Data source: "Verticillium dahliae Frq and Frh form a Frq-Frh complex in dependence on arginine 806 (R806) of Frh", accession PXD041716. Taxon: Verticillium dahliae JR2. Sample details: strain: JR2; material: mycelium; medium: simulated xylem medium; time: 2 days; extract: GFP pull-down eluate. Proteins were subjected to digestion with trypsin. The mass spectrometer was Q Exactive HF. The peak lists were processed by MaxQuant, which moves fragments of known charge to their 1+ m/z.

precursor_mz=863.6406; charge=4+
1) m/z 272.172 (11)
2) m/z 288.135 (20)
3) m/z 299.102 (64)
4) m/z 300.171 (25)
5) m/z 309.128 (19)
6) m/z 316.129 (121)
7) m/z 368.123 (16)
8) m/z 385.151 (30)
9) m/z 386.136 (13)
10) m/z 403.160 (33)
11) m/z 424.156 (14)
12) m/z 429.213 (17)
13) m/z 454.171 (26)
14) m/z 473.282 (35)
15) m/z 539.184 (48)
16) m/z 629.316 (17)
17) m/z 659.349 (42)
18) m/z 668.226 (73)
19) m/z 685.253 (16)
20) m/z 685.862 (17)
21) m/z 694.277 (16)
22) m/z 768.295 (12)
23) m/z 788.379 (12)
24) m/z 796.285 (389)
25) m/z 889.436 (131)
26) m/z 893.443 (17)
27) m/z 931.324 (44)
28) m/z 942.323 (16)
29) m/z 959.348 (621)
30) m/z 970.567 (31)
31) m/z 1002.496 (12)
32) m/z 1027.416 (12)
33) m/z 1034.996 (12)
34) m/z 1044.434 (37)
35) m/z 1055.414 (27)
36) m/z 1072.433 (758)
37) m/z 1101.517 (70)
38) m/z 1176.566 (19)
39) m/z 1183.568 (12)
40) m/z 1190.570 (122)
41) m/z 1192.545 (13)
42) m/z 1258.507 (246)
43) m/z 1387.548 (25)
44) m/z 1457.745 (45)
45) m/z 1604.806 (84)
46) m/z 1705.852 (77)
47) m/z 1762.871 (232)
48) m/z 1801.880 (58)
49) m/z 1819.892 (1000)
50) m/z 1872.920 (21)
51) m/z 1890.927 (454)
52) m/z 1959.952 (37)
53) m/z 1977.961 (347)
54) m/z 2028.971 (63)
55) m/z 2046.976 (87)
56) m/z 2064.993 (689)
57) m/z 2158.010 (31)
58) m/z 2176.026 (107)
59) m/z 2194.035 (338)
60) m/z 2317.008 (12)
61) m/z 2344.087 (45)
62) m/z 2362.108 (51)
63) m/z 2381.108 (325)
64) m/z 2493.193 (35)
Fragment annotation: 473.282 y4, 659.349 y6 +GE, 889.436 y8 +TE, 1101.517 y10 +PD, 629.316 y11 2+ +R, 685.862 y12 2+ +I, 1457.745 y13 +S, 1604.806 y14 +F, 1705.852 y15 +T, 1762.871 y16 +G, 1819.892 y17 +G, 1890.927 y18 +A, 1977.961 y19 +S, 2064.993 y20 +S, 2194.035 y21 +E, 1190.570 y22 2+ +W, 2493.193 y23 +I, 309.128 b2 +(cam)-HN, 424.156 b3 +D, 539.184 b4 +D, 668.226 b5 +E, 796.285 b6 +Q, 959.348 b7 +Y, 1072.433 b8 +I, 1258.507 b9 +W, 1387.548 b10 +E, 694.277 b10 2+, 1801.880 y17-H2O, 1872.920 y18-H2O, 1959.952 y19-H2O, 2046.976 y20-H2O, 2176.026 y21-H2O, 2362.108 y22-H2O, 942.323 b7-NH3, 1055.414 b8-NH3, 768.295 a6, 1044.434 a8, 288.135 internal WE-CO, 300.171 internal IW, 316.129 internal WE, 385.151 internal WES-H2O, 403.160 internal WES, 429.213 internal IWE
ID: (cam)-HNDDEQYIWESSAGGTFSIRPDTEGEQLGR
Match confidence: tentative, 55%
Close rivals: H(cam)NDDEQYIWESSAGGTFSIRPDTEGEQLGR (speculative, 15%); anything else (speculative, 30%)
Observed mass: 3450.533 Da